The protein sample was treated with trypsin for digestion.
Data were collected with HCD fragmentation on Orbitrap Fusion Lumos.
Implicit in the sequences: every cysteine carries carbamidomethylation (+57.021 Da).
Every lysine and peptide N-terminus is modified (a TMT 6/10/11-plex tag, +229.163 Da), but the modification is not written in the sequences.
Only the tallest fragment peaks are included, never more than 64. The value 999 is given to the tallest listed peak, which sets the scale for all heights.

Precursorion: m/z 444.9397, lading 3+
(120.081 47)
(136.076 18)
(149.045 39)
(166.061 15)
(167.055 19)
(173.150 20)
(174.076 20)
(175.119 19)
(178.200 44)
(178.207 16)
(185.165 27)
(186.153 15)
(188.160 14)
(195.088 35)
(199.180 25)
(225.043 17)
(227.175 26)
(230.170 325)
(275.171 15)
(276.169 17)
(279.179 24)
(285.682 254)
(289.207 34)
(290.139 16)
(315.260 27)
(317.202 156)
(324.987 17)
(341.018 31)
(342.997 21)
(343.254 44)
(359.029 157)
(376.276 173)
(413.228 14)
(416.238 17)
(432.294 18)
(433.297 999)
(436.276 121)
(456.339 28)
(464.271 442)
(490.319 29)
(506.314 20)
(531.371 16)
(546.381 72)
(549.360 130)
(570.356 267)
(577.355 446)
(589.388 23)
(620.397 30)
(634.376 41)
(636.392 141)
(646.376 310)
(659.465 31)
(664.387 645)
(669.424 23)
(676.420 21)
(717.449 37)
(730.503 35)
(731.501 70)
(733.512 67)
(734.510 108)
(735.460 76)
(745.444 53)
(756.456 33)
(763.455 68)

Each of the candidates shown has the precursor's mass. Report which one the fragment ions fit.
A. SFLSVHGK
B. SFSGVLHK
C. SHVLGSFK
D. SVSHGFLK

Final answer: A, SFLSVHGK. b and y ion matches: 11 for A, 3 for B, 2 for C and 2 for D.

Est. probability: 99%
Fragment matches: 120.081 is imm. F; 195.088 is internal HG; 230.170 is intact tag; 285.682 is y3++; 289.207 is a1; 317.202 is b1; 376.276 is y1; 433.297 is y2; 436.276 is a2; 464.271 is b2; 549.360 is a3; 570.356 is y3; 577.355 is b3; 636.392 is a4; 646.376 is b4-H2O; 664.387 is b4; 669.424 is y4; 735.460 is a5; 745.444 is b5-H2O; 756.456 is y5; 763.455 is b5